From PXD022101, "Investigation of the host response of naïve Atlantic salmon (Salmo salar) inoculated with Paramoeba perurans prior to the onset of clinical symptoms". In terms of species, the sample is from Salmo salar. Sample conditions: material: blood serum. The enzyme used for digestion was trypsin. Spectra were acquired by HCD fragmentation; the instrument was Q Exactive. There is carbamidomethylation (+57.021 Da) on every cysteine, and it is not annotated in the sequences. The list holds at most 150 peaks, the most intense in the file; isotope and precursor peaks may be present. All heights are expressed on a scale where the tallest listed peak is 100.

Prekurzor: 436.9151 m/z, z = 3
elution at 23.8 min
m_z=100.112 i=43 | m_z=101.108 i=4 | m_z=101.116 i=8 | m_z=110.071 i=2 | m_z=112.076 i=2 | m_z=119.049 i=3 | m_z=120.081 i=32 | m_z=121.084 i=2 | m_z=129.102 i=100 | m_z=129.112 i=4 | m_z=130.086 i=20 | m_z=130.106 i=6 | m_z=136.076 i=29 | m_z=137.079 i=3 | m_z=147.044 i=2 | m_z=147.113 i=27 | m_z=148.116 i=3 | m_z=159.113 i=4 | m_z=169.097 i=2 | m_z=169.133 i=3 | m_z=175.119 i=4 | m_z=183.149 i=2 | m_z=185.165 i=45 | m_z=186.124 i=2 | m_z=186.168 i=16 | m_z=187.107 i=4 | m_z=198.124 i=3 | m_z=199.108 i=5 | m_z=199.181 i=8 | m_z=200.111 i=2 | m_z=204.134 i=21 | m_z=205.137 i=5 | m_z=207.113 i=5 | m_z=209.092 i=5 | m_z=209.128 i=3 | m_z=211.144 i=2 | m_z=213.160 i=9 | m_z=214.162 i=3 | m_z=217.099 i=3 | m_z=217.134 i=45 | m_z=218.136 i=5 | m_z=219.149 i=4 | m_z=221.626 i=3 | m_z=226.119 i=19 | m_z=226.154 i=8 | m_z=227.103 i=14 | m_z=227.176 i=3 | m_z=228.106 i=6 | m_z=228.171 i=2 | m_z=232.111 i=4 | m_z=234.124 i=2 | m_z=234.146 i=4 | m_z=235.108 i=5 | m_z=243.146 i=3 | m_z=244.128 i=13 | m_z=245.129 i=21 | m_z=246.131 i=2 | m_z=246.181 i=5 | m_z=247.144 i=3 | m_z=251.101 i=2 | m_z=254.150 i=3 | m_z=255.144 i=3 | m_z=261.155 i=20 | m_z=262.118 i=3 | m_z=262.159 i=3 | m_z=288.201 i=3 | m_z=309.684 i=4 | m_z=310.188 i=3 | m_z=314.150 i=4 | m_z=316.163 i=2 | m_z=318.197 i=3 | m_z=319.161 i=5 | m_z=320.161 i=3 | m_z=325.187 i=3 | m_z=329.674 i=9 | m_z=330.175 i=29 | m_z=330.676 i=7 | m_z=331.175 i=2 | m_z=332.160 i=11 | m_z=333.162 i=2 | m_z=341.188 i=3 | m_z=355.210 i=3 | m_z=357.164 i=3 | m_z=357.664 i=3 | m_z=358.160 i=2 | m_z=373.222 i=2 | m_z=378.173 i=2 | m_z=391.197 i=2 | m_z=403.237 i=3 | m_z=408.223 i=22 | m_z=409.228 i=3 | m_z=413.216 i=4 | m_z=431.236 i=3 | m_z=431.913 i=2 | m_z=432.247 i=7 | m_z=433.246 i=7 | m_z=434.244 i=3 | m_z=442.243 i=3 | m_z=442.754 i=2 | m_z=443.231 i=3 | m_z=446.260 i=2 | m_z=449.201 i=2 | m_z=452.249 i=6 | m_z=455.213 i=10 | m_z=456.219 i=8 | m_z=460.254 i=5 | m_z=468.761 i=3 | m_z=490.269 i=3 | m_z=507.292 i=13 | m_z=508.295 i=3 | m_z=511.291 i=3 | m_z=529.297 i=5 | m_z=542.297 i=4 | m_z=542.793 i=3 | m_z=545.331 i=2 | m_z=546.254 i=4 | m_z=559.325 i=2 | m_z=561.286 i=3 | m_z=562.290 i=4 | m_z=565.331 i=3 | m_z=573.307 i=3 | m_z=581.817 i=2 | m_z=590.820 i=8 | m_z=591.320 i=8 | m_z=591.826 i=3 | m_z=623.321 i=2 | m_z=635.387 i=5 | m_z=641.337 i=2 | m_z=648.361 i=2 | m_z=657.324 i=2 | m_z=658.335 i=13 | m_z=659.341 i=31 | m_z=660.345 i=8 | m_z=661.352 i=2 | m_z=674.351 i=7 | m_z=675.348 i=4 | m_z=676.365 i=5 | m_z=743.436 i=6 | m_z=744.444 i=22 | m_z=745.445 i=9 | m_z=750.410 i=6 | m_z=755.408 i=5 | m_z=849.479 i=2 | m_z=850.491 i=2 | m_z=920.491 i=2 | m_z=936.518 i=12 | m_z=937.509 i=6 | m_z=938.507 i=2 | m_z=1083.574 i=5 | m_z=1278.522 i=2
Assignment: KPFSVDKVFNK, almost certain, 99%
Calculated monoisotopic mass: 1307.7238 Da; Share of listed intensity explained: 38%; Bonds covered: 10 of 10; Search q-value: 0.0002; Species: Salmo salar; Neutral mass: 1307.723 Da; Stretches of unproven order: none
Annotation:
a_1	101.11
imm(F)	120.08
imm(F) isotope	121.08
y_1-H2O	129.10
y_1-NH3	130.09
y_1-H2O isotope	130.11
y_1	147.11
y_1 isotope	148.12
b_2-NH3	209.13
b_4-H2O^2+	221.63
b_2	226.15
y_2-H2O	243.15
y_2-NH3	244.13
y_4^2+	254.15
y_2	261.16
y_2 isotope	262.16
y_5-NH3^2+	309.68
y_5-NH3^2+ isotope	310.19
int. PFS-H2O	314.15
y_5^2+	318.20
int. PFS	332.16
int. PFS isotope	333.16
b_3-H2O	355.21
b_3	373.22
y_3-NH3	391.20
y_3	408.22
y_3 isotope	409.23
p-NH3^3+	431.24
b_4-H2O	442.24
b_4-NH3	443.23
int. FSVD	449.20
b_4	460.25
y_8^2+	468.76
y_4-NH3	490.27
y_4	507.29
y_4 isotope	508.30
y_9^2+	542.30
int. PFSVD	546.25
b_5	559.33
b_10-NH3^2+	573.31
b_10^2+	581.82
y_10^2+	590.82
y_10^2+ isotope	591.32
y_10^2+ 2nd isotope	591.83
y_5	635.39
b_6-NH3	657.32
b_6	674.35
y_6	750.41
y_7	849.48
y_8	936.52
y_9	1083.57